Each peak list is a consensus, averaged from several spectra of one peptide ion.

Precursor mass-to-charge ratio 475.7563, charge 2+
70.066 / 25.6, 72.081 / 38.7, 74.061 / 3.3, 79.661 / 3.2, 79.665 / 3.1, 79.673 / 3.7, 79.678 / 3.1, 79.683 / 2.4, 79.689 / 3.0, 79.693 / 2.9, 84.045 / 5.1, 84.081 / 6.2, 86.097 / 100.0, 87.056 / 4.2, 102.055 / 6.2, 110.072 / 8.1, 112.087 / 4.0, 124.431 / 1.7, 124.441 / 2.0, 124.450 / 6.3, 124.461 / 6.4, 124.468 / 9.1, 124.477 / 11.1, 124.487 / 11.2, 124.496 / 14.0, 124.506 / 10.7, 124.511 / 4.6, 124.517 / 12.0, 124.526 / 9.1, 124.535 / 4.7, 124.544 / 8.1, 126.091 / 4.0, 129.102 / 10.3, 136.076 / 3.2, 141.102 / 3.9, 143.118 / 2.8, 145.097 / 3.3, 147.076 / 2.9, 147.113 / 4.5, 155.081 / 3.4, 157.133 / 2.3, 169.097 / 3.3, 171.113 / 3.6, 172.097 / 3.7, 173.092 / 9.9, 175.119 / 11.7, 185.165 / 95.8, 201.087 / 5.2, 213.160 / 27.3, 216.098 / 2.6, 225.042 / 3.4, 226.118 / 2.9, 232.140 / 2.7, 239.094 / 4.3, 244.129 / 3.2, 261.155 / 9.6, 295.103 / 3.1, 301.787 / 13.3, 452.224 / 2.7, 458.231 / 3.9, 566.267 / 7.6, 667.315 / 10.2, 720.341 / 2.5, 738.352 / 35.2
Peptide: LVATNNYR - almost certain
Modified residues: none
Chemical formula: C41H67N13O13
Calculated mass: 949.4981 Da
Intensity explained: 58%
Protein match: 2',3'-cyclic-nucleotide 2'-phosphodiesterase/3'-nucleotidase (cpdB, P08331)
Location: 538-545
Order not shown by the fragments: L1-V2, N6-Y7
Fragment matches: V immonium at 72.081 | T immonium at 74.061 | L/I immonium at 86.097 | N immonium at 87.056 | R-NH3 immonium at 112.087 | Y immonium at 136.076 | internal VA-CO at 143.118 | internal AT-CO at 145.097 | internal AT-H2O at 155.081 | internal VA at 171.113 | internal AT at 173.092 | y1 at 175.119 | a2 at 185.165 | b2 at 213.160 | internal TN at 216.098 | y3 at 452.224 | y4 at 566.267 | y5 at 667.315 | y6-H2O at 720.341 | y6 at 738.352

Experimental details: In terms of species, the sample is from Escherichia coli. The fragmentation method was HCD.